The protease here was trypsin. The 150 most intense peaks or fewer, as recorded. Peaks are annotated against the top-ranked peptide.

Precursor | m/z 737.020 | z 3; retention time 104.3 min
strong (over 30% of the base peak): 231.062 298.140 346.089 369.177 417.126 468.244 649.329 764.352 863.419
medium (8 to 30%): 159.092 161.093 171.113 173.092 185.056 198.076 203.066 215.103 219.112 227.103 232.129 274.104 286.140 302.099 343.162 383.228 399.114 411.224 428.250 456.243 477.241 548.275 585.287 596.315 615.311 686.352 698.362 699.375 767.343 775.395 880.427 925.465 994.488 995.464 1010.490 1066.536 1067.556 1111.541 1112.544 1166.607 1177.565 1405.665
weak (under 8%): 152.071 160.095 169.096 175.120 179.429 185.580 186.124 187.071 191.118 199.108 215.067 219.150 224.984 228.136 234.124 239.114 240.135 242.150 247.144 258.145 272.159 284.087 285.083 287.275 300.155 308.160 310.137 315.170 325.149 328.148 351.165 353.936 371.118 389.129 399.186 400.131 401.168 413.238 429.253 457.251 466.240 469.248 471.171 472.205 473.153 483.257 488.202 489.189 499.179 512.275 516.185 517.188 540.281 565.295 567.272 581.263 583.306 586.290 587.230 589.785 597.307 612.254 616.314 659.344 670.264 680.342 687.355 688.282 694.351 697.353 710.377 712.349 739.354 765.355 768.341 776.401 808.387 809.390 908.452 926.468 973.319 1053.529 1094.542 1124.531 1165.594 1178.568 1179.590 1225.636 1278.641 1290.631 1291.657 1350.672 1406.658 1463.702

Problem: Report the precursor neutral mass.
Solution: Computed: 2208.038 Da. Method: (m/z − 1.00728) × 3.

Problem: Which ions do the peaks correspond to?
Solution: 232.129 [y2], 596.315 [y5], 697.353 [y6], 925.465 [y8], 1111.541 [y9], 231.062 [b2], 346.089 [b3], 417.126 [b4], 516.185 [b5], 587.230 [b6], 688.282 [b7], 215.103 [y2-NH3], 680.342 [y6-NH3], 908.452 [y8-NH3], 1094.542 [y9-NH3], 1278.641 [y11-NH3], 399.114 [b4-H2O], 670.264 [b7-H2O], 203.066 [a2], 389.129 [a4], 242.150 [AVA internal], 272.159 [VAT internal], 286.140 [DAV internal], 298.140 [PEA internal], 302.099 [DDA internal], 310.137 [TPE-H2O internal], 328.148 [TPE internal], 399.186 [ATPE internal], 401.168 [DDAV internal], 411.224 [PEAI internal], 466.240 [LTHN internal], 597.307 [PEAIW internal], 159.092 [Imm-W], 160.095 [Imm-W M+1], 517.188 [b5 M+1], 926.468 [y8 M+1], 1112.544 [y9 M+1]

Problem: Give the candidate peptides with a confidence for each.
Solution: DDDAVATPEAIWDLTHNINV
Chance of being right: 99%

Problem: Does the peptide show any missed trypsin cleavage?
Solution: No site was missed.

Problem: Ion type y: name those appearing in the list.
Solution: y2, y5, y6, y8 and y9.

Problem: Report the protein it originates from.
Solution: Uncharacterized protein (SMACR_05988, A0A8S8ZXA1), residues 101 to 120.

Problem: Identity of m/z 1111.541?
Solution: Ion: y9. m/z: 1111.541. Corresponds to the last 9 residues (WDLTHNINV), charge 1+.